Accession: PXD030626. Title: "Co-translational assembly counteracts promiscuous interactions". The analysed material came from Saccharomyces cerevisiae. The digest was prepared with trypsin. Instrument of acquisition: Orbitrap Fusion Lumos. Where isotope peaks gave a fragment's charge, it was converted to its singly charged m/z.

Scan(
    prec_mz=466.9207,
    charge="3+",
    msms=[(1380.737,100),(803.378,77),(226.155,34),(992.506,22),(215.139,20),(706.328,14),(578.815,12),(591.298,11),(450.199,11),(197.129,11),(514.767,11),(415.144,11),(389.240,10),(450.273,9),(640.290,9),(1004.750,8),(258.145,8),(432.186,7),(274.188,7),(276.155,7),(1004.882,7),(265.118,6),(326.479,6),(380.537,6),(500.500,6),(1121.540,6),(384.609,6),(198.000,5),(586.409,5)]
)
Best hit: ELKPKPDSDLEK
ID confidence: secure
Molecular formula: C61H103N15O22; Error: +0.0 ppm; Matched intensity: 56%; Source protein: Probable serine/threonine-protein kinase KKQ8 (KKQ8, P36004); Protein positions: 456-467; Order not shown by the fragments: E1-L2, P4-K5, S8-D9, E11-K12
Fragment matches: a2 = 215.14 | KP internal = 226.16 | y2-H2O = 258.15 | y2 = 276.16 | y3 = 389.24 | PDSD internal = 415.14 | b4-H2O = 450.27 | y9(2+) = 514.77 | y10(2+) = 578.82 | y5 = 591.30 | PKPDSD internal = 640.29 | y6 = 706.33 | y7 = 803.38 | b9-H2O = 992.51